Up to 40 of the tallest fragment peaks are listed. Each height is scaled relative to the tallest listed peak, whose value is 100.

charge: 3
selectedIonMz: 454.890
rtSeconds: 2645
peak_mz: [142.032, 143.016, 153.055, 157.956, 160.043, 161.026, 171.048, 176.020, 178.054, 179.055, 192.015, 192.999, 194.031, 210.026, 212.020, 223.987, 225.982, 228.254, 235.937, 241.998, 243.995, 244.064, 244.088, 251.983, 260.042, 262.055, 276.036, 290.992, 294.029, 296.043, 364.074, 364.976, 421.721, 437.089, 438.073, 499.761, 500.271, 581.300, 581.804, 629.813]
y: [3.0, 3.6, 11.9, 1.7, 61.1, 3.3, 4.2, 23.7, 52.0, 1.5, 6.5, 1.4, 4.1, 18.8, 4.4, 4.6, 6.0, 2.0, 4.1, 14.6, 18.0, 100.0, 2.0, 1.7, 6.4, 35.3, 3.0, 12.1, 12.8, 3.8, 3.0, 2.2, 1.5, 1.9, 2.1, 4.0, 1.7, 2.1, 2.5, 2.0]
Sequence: SNYGVH(+57.02)VLC(+57.02)TR, 0.35
Fragment assignments: 421.721: y6(2+) | 499.761: y8(2+) | 581.300: y9(2+) | 581.804: y9(2+) M+1 | 629.813: y10-NH3(2+)

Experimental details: Sample: Temnothorax nylanderi. The protease here was trypsin. Fragmentation by HCD; spectra measured on Q Exactive HF.